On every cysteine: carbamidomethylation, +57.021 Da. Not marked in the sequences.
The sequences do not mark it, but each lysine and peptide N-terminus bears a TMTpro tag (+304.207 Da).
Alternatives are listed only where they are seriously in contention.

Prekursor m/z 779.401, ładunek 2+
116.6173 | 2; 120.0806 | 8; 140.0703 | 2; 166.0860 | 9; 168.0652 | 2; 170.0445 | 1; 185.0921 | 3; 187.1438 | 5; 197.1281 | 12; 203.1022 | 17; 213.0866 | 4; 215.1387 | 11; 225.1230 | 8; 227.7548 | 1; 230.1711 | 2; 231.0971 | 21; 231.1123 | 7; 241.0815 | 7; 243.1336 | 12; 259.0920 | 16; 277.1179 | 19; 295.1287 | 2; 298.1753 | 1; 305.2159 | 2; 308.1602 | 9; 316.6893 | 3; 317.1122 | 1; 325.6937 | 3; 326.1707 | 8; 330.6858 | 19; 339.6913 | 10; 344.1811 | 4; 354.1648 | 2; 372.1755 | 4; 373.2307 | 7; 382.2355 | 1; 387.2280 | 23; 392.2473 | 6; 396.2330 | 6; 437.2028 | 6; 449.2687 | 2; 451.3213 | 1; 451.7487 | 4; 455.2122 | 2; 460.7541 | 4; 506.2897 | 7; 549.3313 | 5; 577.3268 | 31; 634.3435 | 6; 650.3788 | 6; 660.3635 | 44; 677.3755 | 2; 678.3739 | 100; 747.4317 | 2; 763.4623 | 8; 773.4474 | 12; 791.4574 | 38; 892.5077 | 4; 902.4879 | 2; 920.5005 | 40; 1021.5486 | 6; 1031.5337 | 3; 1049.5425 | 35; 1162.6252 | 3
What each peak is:
m/z 120.0806: F immonium
m/z 166.0860: y1
m/z 187.1438: int TI-28
m/z 197.1281: int TI-18
m/z 203.1022: int TE-28
m/z 213.0866: int TE-18
m/z 215.1387: int TI
m/z 225.1230: int IE-18
m/z 231.0971: int TE
m/z 241.0815: int EE-18
m/z 243.1336: int IE
m/z 259.0920: int EE
m/z 277.1179: y2-18
m/z 295.1287: y2
m/z 305.2159: intact tag
m/z 326.1707: int TIE-18
m/z 344.1811: int TIE
m/z 354.1648: int IEE-18
m/z 372.1755: int IEE
m/z 392.2473: b1
m/z 449.2687: b2
m/z 506.2897: b3
m/z 549.3313: a4
m/z 577.3268: b4
m/z 650.3788: a5
m/z 660.3635: b5-18
m/z 678.3739: b5
m/z 763.4623: a6
m/z 773.4474: b6-18
m/z 791.4574: b6
m/z 892.5077: a7
m/z 902.4879: b7-18
m/z 920.5005: b7
m/z 1021.5486: a8
m/z 1031.5337: b8-18
m/z 1049.5425: b8
m/z 1162.6252: b9
Putative IDs:
* SGGATIEELTEF: 99%
Elemental formula: C62[13C]7H109N13[15N]2O25
Calculated monoisotopic mass: 1556.7895 Da
Matched intensity: 80%
Backbone bonds with an ion: 11 of 11
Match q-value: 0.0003
From protein: Isoform E of Protein SON (SON, P18583-6)
Residues the ladder does not order: none

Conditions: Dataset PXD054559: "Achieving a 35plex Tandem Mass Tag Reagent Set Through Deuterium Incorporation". Sample from Homo sapiens. Recorded for this sample: material: cells. The digestion used trypsin. MS/MS fragmentation: HCD.